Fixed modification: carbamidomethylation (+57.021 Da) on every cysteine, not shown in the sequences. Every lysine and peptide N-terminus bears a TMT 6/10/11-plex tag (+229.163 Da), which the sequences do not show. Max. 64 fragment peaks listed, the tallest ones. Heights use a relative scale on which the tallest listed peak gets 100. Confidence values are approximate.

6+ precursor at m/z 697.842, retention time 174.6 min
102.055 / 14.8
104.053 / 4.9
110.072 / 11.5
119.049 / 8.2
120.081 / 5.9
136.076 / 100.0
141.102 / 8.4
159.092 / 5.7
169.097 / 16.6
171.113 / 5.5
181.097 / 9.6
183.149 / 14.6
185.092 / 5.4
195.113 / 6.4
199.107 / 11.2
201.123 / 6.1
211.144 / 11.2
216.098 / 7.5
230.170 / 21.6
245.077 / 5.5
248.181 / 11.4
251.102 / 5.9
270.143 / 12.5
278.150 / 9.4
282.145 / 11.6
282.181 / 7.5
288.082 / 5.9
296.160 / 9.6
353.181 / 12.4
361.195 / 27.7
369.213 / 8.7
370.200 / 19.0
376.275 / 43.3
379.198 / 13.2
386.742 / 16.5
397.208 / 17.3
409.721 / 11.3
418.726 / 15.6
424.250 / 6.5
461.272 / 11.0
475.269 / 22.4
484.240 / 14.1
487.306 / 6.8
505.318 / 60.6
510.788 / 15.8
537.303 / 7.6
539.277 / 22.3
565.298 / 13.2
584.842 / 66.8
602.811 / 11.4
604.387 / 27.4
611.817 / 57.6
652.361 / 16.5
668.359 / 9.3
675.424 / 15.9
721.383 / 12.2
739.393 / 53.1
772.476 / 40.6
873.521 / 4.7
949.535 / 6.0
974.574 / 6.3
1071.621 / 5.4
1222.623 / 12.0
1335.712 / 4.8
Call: GHDLSPLASDILTNTS(ph)GSMDEGDDYLPPTTPAVEK, 0.30; alternatively GHDLSPLASDILTNTSGS(ph)MDEGDDYLPPTTPAVEK, 0.30; alternatively GHDLSPLASDILT(ph)NTSGSMDEGDDYLPPTTPAVEK, 0.20; alternatively GHDLSPLASDILTNT(ph)SGSMDEGDDYLPPTTPAVEK, 0.15
Protein match: Microtubule-associated protein 2 (Map2, P20357); Protein's organism: Mus musculus; Precursor neutral mass: 4181.008 Da
Peak annotations (top candidate):
imm. E	102.055
imm. M	104.053
imm. H	110.072
imm. Y	136.076
int PA-28	141.102
int PA	169.097
int AV	171.113
int PT-18	181.097
int PL-28	183.149
int SP	185.092
int PP	195.113
int PT	199.107
int LS	201.123
int PL	211.144
int TN	216.098
cleaved tag	230.170
int DE	245.077
b3(2+)	270.143
int PPT-18	278.150
int PLA	282.181
int GDD	288.082
int PPT	296.160
b5-18(2+)	361.195
int SPLA	369.213
b5(2+)	370.200
y1	376.275
y5(2+)	386.742
int PPTT	397.208
b6-18(2+)	409.721
b6(2+)	418.726
b2	424.250
b7(2+)	475.269
int PLASD	484.240
y2-18	487.306
y2	505.318
b8(2+)	510.788
b3	539.277
int PPTTPA	565.298
y9(2+)	584.842
b10-18(2+)	602.811
y3	604.387
b10(2+)	611.817
b4	652.361
b11(2+)	668.359
y4	675.424
b5-18	721.383
b5	739.393
y5	772.476
y6	873.521
b7	949.535
y7	974.574
y8	1071.621
b10	1222.623
b11	1335.712

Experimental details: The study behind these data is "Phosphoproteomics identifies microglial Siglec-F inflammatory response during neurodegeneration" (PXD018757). Species of origin: Mus musculus. Sample details: method: TMT labelled, phosphopeptide enrichment, LC-MS/MS. Enzyme: trypsin. Fragmentation was carried out by HCD.